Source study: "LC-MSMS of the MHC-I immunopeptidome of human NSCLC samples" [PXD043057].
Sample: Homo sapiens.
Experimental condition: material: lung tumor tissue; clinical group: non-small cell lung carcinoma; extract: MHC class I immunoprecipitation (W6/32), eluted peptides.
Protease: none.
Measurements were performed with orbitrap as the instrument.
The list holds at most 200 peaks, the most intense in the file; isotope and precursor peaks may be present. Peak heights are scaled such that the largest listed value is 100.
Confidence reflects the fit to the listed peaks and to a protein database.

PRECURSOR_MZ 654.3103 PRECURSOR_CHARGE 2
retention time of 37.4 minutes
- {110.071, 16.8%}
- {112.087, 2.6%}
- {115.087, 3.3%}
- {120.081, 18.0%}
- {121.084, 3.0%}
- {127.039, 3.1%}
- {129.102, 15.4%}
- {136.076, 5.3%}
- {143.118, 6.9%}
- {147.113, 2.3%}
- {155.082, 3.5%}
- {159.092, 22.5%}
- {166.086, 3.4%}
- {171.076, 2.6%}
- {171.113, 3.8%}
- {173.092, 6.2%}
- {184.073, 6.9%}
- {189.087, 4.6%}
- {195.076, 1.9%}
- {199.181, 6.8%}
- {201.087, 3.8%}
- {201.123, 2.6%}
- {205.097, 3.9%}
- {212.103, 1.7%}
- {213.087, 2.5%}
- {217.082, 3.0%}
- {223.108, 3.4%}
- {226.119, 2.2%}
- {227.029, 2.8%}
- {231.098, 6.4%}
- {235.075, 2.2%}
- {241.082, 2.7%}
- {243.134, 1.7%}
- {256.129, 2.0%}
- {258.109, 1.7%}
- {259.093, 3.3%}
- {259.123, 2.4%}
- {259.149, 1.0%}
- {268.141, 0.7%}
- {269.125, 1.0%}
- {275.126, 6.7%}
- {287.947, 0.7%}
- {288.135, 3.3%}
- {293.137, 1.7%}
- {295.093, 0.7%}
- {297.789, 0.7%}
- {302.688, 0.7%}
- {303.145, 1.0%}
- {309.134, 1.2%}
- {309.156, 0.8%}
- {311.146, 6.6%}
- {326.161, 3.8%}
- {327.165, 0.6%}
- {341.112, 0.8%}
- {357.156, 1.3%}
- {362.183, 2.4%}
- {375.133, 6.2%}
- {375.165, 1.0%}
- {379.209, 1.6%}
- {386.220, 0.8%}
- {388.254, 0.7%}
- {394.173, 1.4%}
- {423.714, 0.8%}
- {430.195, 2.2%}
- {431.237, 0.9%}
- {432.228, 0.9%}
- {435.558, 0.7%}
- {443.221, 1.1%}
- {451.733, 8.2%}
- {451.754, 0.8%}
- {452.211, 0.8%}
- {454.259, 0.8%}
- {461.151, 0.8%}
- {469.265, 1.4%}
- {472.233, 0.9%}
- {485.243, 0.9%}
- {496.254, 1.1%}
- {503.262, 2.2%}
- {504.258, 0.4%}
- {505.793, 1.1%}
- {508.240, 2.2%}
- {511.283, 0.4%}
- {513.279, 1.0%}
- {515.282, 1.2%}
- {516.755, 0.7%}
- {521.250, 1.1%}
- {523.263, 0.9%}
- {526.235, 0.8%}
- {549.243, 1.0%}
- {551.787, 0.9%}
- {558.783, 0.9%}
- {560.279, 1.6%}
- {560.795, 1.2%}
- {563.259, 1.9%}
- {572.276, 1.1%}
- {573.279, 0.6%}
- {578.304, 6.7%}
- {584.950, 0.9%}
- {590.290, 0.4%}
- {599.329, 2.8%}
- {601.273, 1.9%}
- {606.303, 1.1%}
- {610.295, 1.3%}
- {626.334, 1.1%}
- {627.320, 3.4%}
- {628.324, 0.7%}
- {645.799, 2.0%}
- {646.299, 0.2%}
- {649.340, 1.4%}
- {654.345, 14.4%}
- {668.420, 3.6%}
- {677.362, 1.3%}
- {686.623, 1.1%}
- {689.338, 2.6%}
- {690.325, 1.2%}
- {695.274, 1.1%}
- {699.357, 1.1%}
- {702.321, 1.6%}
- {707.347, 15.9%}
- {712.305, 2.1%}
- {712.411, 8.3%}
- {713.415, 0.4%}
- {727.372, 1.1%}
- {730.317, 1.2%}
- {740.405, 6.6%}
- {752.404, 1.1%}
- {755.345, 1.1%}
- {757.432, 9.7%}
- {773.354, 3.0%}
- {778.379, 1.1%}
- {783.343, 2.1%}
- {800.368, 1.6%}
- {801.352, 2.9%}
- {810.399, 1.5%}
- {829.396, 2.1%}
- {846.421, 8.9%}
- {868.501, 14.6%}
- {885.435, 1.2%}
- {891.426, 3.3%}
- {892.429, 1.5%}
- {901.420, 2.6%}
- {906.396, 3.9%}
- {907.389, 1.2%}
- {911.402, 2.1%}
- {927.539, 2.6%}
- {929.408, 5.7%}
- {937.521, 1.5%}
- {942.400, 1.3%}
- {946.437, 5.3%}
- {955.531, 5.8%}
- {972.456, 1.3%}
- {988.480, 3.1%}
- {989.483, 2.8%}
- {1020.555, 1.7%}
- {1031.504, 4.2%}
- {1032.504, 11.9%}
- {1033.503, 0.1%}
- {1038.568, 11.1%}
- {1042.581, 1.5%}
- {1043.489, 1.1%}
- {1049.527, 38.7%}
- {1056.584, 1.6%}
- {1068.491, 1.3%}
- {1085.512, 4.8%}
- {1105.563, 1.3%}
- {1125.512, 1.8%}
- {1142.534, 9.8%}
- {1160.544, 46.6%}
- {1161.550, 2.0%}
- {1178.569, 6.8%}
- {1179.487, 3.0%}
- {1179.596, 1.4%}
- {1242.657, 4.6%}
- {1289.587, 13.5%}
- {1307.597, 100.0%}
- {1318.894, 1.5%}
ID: EEWREAQRGF, secure
PTMs: none
Molecular formula: C57H82N18O18
Error: +0.5 ppm
Matched intensity: 30%
Backbone bonds with an ion: 9 of 9
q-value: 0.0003
Protein's organism: Homo sapiens
Measured neutral mass: 1306.606 Da
Residues whose order the peaks leave open: none
Peak labels: y1 (166.086) | y2 (223.108) | y3 (379.209) | y5 (578.304) | y6 (707.347) | y7^2 (432.228) | y8 (1049.527) | y9 (1178.569) | b2 (259.093) | b4 (601.273) | b5 (730.317) | b6 (801.352) | b7 (929.408) | b8 (1085.512) | b9 (1142.534) | y2-18 (205.097) | y3-17 (362.183) | y6-18 (689.338) | y6-17 (690.325) | y7-17 (846.421) | y7-17^2 (423.714) | y8-17 (1032.504) | y8-17^2 (516.755) | b2-18 (241.082) | b5-18 (712.305) | b6-18 (783.343) | b7-18 (911.402) | b8-17 (1068.491) | b9-17 (1125.512) | b9-17^2 (563.259) | a2 (231.098) | a4 (573.279) | a5 (702.321) | a6 (773.354) | a7 (901.420) | precursor-17^2 (645.799) | EWR internal (472.233) | REAQ internal (485.243) | immonium R-17 (112.087) | immonium F (120.081) | immonium W (159.092) | immonium F 13C (121.084) | precursor-17^2 13C (646.299) | y8-17 13C (1033.503)